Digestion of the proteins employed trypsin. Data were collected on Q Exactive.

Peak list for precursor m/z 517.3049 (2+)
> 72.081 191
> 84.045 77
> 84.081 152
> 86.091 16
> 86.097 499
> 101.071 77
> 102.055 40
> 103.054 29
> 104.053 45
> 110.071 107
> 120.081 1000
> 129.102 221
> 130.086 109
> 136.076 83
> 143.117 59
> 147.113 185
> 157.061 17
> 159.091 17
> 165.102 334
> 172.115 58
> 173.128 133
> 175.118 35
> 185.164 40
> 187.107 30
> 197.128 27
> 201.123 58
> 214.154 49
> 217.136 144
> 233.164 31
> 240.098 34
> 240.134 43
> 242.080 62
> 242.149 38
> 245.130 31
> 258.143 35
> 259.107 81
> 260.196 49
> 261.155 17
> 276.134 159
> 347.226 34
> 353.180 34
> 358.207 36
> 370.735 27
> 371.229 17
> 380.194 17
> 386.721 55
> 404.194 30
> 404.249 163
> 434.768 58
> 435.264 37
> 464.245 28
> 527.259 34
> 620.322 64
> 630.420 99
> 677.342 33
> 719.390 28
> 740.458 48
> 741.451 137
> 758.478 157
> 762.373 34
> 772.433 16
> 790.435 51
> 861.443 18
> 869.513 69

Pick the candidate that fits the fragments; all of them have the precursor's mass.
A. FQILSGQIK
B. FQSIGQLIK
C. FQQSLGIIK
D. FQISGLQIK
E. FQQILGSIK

E: FQQILGSIK. The b and y ions that match come to 4 for A, 4 for B, 6 for C, 4 for D and 8 for E.

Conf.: 99%
Interpreted peaks: 120.081 = Imm-F | 86.097 = Imm-L/I | 129.102 = y1-18 | 147.113 = y1 | 404.249 = y4 | 276.134 = b2 | 758.478 = y7 | 84.081 = Imm-K-17 | 741.451 = y7-17 | 173.128 = internal SI-28 | 130.086 = y1-17 | 630.420 = y6 | 259.107 = b2-17 | 101.071 = Imm-Q | 84.045 = Imm-Q-17 | 869.513 = y8-17 | 434.768 = y8-18(2+) | 201.123 = internal SI | 260.196 = y2 | 214.154 = internal QI-28 | 740.458 = y7-18 | 240.134 = internal LGS-18 | 242.149 = internal QI | 435.264 = y8-17(2+) | 258.143 = internal LGS | 347.226 = y3 | 404.194 = b3 | 370.735 = y7-18(2+) | 371.229 = y7-17(2+)